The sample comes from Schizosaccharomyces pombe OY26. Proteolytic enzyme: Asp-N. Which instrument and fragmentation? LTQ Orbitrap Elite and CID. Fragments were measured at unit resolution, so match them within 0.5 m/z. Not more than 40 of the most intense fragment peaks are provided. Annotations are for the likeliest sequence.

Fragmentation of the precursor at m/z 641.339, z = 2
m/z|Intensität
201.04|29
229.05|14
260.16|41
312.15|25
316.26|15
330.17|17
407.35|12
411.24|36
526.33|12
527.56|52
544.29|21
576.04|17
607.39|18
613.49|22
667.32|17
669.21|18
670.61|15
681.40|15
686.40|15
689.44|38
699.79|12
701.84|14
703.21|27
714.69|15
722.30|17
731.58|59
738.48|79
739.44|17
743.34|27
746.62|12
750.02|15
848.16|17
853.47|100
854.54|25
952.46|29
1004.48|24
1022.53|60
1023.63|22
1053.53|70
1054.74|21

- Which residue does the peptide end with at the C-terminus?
  Leucine or isoleucine, L/I.

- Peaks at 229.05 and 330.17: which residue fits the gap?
  A difference of 101.12 is observed; it matches threonine (T), residue mass 101.05.

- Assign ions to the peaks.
  260.16 -> y2 +KL, 407.35 -> y3 +F, 738.48 -> y6 +PSF, 853.47 -> y7 +D, 952.46 -> y8 +V, 1053.53 -> y9 +T, 527.56 -> y9 2+, 229.05 -> b2 +DI, 330.17 -> b3 +T, 544.29 -> b5 +VD, 1022.53 -> b9, 576.04 -> b10 2+ +K, 312.15 -> b3-H2O, 411.24 -> b4-H2O, 526.33 -> b5-H2O, 1004.48 -> b9-H2O, 201.04 -> a2, 739.44 -> y6 13C, 854.54 -> y7 13C, 1023.63 -> b9 13C

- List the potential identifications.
  1) DITVDPSFFKL, high, 99%

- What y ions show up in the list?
  y2, y3, y6, y7, y8 and y9.

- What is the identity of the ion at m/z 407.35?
  mz=407.35; ion=y3; description=the last 3 residues (FKL), charge 1+

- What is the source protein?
  Putative uncharacterized oxidoreductase C513.07 (SPAC513.07, Q9UT59), residues 292 to 302.

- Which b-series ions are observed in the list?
  b2, b3, b5, b9 and b10.